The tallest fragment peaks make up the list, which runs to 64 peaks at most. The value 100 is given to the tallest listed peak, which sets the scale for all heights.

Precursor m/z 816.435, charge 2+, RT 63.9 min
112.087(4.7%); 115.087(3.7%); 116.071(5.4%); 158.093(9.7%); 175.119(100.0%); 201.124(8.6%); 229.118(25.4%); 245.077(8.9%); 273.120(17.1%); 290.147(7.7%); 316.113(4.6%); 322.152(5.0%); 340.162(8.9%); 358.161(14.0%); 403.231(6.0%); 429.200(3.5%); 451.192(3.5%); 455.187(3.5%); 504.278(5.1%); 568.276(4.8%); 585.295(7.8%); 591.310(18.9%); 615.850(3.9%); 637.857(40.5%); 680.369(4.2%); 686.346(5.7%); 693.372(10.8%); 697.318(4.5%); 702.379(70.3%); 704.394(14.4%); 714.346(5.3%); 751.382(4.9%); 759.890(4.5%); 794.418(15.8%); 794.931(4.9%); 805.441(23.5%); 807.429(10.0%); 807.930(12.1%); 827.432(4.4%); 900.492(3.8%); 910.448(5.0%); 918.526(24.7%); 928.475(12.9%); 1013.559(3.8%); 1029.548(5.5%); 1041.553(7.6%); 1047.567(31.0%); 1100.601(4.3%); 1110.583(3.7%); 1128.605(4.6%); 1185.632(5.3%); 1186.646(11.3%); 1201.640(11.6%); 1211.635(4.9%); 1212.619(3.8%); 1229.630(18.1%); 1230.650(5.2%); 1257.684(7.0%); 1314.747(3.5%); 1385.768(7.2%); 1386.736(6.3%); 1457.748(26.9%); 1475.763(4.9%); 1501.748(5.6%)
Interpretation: LDEARELTLSTIDR - near certain, 99%
Modified residues: none
Chemical formula: C68H118N20O26
Calculated monoisotopic mass: 1630.8526 Da
Bond coverage: 13 of 13
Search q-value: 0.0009
Observed mass: 1630.855 Da
Order not shown by the fragments: none
Peak annotations: imm(R-NH3) 112.087 | y1-NH3+ 158.093 | y1+ 175.119 | a2+ 201.124 | b2+ 229.118 | internal-DE 245.077 | y2-NH3+ 273.120 | y2+ 290.147 | internal-DEA 316.113 | b3+ 358.161 | y3+ 403.231 | b4+ 429.200 | y4+ 504.278 | b5-NH3+ 568.276 | b5+ 585.295 | y5+ 591.310 | y11++ 637.857 | a6+ 686.346 | y12-H2O++ 693.372 | b6-NH3+ 697.318 | y12++ 702.379 | y6+ 704.394 | b6+ 714.346 | y13-NH3++ 751.382 | y13++ 759.890 | y7+ 805.441 | precursor-H2O++ 807.429 | precursor-H2O++ isotope 807.930 | b7+ 827.432 | y8+ 918.526 | b8+ 928.475 | a9+ 1013.559 | y9-H2O+ 1029.548 | b9+ 1041.553 | y9+ 1047.567 | b10-H2O+ 1110.583 | y10-NH3+ 1186.646 | a11+ 1201.640 | b11-H2O+ 1211.635 | b11-NH3+ 1212.619 | b11+ 1229.630 | y11-NH3+ 1257.684 | y12-NH3+ 1386.736 | b13+ 1457.748 | y13-NH3+ 1501.748

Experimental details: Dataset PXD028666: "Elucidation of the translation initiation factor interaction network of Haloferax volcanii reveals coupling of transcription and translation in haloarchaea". The sample was sourced from Haloferax volcanii. The sample: material: cytoplasmic extract, nickel affinity eluate; extract: His6-tag co-affinity isolation, tryptic digest. Proteins were digested with trypsin. Tandem mass spectra were obtained on LTQ Orbitrap Velos by means of HCD fragmentation.